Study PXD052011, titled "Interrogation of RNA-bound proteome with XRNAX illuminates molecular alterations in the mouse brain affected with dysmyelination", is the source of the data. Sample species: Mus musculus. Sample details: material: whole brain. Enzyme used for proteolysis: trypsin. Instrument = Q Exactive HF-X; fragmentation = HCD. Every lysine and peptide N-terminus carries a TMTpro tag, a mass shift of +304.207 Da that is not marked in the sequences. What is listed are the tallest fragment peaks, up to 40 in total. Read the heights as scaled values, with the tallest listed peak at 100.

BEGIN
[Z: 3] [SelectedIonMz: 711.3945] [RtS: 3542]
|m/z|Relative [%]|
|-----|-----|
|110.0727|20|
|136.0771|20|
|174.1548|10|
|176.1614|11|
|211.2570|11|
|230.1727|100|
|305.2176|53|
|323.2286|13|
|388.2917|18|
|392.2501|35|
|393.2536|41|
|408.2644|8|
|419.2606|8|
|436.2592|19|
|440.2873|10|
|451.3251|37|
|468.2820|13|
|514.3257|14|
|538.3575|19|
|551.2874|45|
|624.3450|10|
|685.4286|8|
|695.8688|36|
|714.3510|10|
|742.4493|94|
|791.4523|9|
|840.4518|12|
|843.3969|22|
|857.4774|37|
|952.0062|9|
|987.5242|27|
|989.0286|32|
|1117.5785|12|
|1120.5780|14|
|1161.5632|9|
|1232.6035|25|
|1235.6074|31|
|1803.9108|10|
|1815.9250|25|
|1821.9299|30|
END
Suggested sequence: MDYEKN[+0.9840]GFSK
ID confidence: 99%
Alternatives: n/a
Modified residues: deamidation on N6; Theoretical neutral mass: 2131.1441 Da; Precursor mass error: +8.2 ppm; Share of listed intensity explained: 44%; Bonds covered: 9 of 9; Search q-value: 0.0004; Source protein: 17S U2 SnRNP complex component HTATSF1 (Htatsf1, Q8BGC0); Protein positions: 508-517; Protein's organism: Mus musculus; Measured neutral mass: 2131.162 Da
Annotated peaks: 451.3251 is y1 +K | 538.3575 is y2 +S | 685.4286 is y3 +F | 742.4493 is y4 +G | 857.4774 is y5 +N[+0.9840] | 791.4523 is y8++ +YEK | 436.2592 is b1 +M | 551.2874 is b2 +D | 714.3510 is b3 +Y | 843.3969 is b4 +E | 695.8688 is b6++ +KN[+0.9840] | 840.4518 is y5-NH3 | 408.2644 is a1 | 136.0771 is immonium Y | 305.2176 is whole tag